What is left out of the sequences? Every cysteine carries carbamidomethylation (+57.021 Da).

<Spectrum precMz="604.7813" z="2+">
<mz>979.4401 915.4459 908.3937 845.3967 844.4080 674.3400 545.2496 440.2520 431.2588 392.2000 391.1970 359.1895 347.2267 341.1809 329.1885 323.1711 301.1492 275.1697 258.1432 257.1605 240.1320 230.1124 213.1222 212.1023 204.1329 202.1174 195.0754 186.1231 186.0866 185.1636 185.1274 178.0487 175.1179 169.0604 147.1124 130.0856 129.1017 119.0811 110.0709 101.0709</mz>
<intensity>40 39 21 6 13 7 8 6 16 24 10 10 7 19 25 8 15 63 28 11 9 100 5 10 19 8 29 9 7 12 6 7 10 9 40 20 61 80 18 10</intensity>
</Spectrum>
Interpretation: TQASM[Oxidation]NEGVQK
P(correct): 0.99
Monoisotopic mass: 1207.5503 Da | Matched intensity: 58% | Cleavages seen: 6 of 10 | Order not shown by the fragments: T1-Q2, S4-M5, N6-E7, G8-V9
Matched peaks:
mz,ion
101.0709,immonium Q
129.1017,y1-H2O+
130.0856,y1-NH3+
147.1124,y1+
202.1174,a2+
212.1023,b2-H2O+
230.1124,b2+
257.1605,y2-H2O+
258.1432,y2-NH3+
275.1697,y2+
301.1492,b3+
431.2588,y4+
545.2496,y10-H2O++
674.3400,y6+
844.4080,y8-CH4SO+
915.4459,y9-CH4SO+
979.4401,y9+

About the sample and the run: Enzyme: trypsin. Tandem mass spectra were obtained on Q Exactive. Processing: isotope clusters collapsed and converted to charge 1; other peaks left as measured.